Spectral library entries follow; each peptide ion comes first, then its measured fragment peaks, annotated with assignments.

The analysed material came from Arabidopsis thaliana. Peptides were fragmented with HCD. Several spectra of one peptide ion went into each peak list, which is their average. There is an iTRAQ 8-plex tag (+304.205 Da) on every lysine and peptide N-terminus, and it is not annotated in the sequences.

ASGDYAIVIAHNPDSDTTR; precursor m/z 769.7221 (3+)
[
110.071, 96 <imm(H)>
136.075, 48 <imm(Y)>
141.093, 5
143.099, 5
145.101, 6
158.092, 8 <y1-NH3>
175.118, 30 <y1>
181.108, 7 <internal-AH-CO>
185.164, 8 <internal-IV-CO>
192.076, 4
201.184, 13
203.183, 7
205.189, 4
207.087, 11
209.103, 20 <internal-AH>
213.087, 6 <internal-PD>
213.159, 6 <internal-IV>
219.195, 7
235.082, 7
252.109, 25 <internal-HN>
259.139, 8 <y2-NH3>
260.087, 5 <internal-SGD>
276.165, 7 <y2>
300.118, 5 <internal-PDS>
305.210, 4 <intact tag>
322.187, 6 <internal-IAH>
323.145, 10 <internal-AHN>
333.187, 9
376.246, 31 <b1>
377.214, 53 <y3>
397.136, 4
399.698, 6
415.144, 9 <internal-PDSD>
435.217, 10
463.277, 7 <b2>
492.240, 4 <y4>
494.187, 5
535.271, 4
561.259, 5 <y5-H2O>
579.272, 55 <y5>
634.318, 5
635.325, 88 <b4>
677.271, 5 <y6-NH3>
694.302, 5 <y6>
774.327, 6 <y7-NH3>
791.351, 44 <y7>
798.389, 57 <b5>
841.431, 12 <a6>
868.426, 6
869.426, 100 <b6>
888.369, 7 <y8-NH3>
905.393, 15 <y8>
954.513, 6 <a7>
982.510, 34 <b7>
1042.452, 9 <y9>
1081.578, 11 <b8>
1113.488, 9 <y10>
]
Assignment confidence: 99%

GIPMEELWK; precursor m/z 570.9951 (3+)
[
102.055, 21 <imm(E)>
106.668, 7
109.476, 13
129.102, 8
130.064, 7
132.080, 9
136.075, 9
139.086, 6
141.093, 10
141.101, 7
143.100, 8
145.108, 9
147.109, 8
149.116, 5
153.102, 9
159.091, 61 <imm(W)>
170.060, 9
201.105, 17 <internal-PM-CO>
201.184, 45
203.183, 30
205.190, 15
207.112, 11
215.120, 8
219.194, 28
221.194, 17
223.200, 8
229.100, 14 <internal-PM>
241.082, 6 <internal-EE-H2O>
259.092, 6 <internal-EE>
261.090, 5 <internal-ME>
305.209, 8 <intact tag>
310.687, 6 <y2-NH3++>
358.143, 15 <internal-PME>
362.229, 95 <b1>
434.253, 12
447.319, 45 <a2>
450.319, 3
451.313, 53 <y1>
474.312, 6
475.313, 100 <b2>
487.185, 5 <internal-PMEE>
549.279, 40
566.341, 11
637.393, 17 <y2>
696.344, 23
703.407, 11 <b4>
832.448, 10 <b5>
961.497, 8 <b6>
]
Assignment confidence: 99%